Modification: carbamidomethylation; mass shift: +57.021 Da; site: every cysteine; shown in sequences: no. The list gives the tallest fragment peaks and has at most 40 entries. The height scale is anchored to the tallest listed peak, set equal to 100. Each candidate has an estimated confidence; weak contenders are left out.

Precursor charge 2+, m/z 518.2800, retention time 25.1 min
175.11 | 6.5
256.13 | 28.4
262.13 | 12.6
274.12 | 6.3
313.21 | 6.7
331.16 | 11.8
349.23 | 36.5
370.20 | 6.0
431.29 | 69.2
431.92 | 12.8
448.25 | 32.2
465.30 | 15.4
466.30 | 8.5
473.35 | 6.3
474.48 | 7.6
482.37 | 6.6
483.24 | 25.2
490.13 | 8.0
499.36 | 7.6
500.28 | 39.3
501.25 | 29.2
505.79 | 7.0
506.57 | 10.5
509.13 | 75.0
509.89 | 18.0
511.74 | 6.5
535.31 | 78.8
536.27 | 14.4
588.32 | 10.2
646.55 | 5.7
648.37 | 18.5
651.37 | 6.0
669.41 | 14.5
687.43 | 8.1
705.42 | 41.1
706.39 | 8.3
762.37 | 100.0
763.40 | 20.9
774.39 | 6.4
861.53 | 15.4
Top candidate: SSVGGLSVSSR 0.99
Modifications: none | Elemental formula: C41H74N14O17 | Calculated mass: 1034.5356 Da | Error: +9.5 ppm | Explained intensity: 77% | Bonds covered: 8 of 10 | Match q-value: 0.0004 | Termini: one end was not made by the enzyme | Stretches of unproven order: S10-R11
Matched peaks:
256.13,b3-H2O
262.13,y2
274.12,b3
313.21,b4-H2O
331.16,b4
349.23,y3
370.20,b5-H2O
431.29,y9++ or y4-NH3
448.25,y4
473.35,a6
483.24,b6-H2O
509.13,precursor-H2O++
535.31,y5
536.27,y5 M+1
588.32,b7
648.37,y6
669.41,b8-H2O
687.43,b8
705.42,y7
706.39,y7 M+1
762.37,y8
763.40,y8 M+1
774.39,b9
861.53,y9

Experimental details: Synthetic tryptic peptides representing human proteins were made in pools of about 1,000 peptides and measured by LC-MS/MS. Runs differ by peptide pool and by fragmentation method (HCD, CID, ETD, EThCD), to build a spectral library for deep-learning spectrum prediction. Note that the data were acquired on Orbitrap Fusion ETD with CID fragmentation. Fragment tolerance: 0.5 m/z. Source: synthetic peptides.